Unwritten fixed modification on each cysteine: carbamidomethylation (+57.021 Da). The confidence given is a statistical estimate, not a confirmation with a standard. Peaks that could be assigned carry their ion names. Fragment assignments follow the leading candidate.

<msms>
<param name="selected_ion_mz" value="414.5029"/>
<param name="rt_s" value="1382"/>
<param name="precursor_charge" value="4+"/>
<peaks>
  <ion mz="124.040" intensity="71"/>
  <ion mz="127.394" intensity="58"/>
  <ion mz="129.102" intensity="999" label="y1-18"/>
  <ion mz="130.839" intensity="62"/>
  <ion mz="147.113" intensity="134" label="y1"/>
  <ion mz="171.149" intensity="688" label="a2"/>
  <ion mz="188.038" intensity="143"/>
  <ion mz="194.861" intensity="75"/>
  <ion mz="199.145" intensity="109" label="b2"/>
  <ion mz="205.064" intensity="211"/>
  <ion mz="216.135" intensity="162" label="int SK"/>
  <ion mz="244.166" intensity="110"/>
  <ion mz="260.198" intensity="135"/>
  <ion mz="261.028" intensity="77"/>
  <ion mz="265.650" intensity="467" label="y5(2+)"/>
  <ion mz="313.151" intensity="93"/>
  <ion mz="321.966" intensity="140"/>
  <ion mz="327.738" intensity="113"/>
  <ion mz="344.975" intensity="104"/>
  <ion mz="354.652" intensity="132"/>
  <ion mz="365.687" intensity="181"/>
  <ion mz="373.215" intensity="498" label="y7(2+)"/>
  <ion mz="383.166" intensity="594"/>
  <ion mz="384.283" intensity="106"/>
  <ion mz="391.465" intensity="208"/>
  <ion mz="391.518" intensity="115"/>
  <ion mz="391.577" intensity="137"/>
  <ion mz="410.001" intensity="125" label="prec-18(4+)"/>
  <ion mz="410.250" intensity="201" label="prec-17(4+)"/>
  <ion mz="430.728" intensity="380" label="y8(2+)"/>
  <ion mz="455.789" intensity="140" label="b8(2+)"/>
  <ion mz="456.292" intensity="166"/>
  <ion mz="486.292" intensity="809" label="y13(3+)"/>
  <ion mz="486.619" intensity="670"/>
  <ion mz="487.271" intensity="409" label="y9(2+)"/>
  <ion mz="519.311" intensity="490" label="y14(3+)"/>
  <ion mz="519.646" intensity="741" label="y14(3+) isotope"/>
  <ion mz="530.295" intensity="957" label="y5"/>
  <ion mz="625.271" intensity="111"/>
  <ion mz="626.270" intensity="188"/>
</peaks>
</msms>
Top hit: VVKKNILDSKPTANK
Confidence: 99%
Lower-ranked matches: none
Mods: none
Molecular formula: C73H131N21O22
Precursor mass error: +2.9 ppm
Explained intensity: 65%
Backbone bonds with an ion: 7 of 14
Protein: Coronin-1C (CORO1C, Q9ULV4)
Location: 404-418
Order not shown by the fragments: K3-I6, S9-K10, P11-N14

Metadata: The analysed material came from Homo sapiens. The proteins were cleaved with trypsin. The technique used to fragment the peptides was HCD.